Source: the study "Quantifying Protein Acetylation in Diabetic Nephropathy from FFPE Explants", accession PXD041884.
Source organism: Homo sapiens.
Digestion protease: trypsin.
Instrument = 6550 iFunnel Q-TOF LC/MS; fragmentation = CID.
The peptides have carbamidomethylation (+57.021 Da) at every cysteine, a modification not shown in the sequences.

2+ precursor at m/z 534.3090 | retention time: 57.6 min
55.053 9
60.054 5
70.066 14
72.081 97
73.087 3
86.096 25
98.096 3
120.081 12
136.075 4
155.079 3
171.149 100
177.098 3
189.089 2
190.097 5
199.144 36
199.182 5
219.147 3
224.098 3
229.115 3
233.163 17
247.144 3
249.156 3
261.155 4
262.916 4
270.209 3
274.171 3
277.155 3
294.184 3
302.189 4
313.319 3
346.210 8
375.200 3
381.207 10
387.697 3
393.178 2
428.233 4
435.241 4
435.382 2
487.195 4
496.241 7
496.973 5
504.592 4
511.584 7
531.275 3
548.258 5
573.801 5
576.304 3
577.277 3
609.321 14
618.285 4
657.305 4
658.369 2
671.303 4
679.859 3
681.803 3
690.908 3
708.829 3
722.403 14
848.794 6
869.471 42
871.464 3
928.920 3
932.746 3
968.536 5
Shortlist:
* VVFLIDSFK - 99%
Precursor error: -2.7 ppm; Explained intensity: 67%; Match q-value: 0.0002; Observed mass: 1066.603 Da
Matched peaks: 294.184 [y(2)], 381.207 [y(3)], 496.241 [y(4)], 609.321 [y(5)], 722.403 [y(6)], 869.471 [y(7)], 435.241 [y(7)^2], 968.536 [y(8)], 199.144 [b(2)], 346.210 [b(3)], 277.155 [y(2)-NH3], 171.149 [a(2)], 219.147 [int VF-CO], 229.115 [int ID], 247.144 [int VF], 72.081 [immonium V], 86.096 [immonium L/I], 120.081 [immonium F]